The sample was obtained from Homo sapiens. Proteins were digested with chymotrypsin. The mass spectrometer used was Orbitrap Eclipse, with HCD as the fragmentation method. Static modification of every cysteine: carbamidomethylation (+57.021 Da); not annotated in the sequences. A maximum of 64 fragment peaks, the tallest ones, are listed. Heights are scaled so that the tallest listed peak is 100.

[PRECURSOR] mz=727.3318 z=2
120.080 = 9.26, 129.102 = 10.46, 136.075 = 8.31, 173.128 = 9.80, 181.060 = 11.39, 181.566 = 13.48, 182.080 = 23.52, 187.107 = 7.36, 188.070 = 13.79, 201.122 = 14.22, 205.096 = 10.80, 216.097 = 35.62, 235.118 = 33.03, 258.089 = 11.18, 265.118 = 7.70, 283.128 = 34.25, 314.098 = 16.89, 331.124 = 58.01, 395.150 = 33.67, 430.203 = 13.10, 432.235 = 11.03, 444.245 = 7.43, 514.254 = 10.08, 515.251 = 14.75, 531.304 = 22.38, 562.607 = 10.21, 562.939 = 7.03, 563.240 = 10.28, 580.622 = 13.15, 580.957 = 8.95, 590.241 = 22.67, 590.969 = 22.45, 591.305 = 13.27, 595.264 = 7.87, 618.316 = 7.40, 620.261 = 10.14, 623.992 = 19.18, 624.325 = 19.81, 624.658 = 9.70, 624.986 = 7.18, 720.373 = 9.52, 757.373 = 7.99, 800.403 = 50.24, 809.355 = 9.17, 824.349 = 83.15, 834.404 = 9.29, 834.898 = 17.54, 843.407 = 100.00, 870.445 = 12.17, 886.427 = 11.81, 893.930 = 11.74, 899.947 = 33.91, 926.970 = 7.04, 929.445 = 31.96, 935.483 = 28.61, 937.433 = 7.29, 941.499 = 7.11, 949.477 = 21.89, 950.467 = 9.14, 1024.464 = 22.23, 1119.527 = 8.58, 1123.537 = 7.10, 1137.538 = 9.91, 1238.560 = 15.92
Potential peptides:
  SQDVSIPHCPAGW [0.99]
Elemental formula: C63H92N18O20S
Precursor error: +2.4 ppm
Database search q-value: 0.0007
Organism: Homo sapiens
Precursor neutral mass: 1452.649 Da
Residues whose order the peaks leave open: S1-Q2, V4-S5, P7-H8, P10-G12
Ions assigned: 205.096 -> y1 | 216.097 -> b2 | 314.098 -> b3-NH3 | 331.124 -> b3 | 395.150 -> int. PHC | 430.203 -> y4 | 563.240 -> int. PHCPA | 590.241 -> y5 | 620.261 -> int. PHCPAG | 824.349 -> y7 | 937.433 -> y8 | 1024.464 -> b9 | 1123.537 -> y10 | 1238.560 -> y11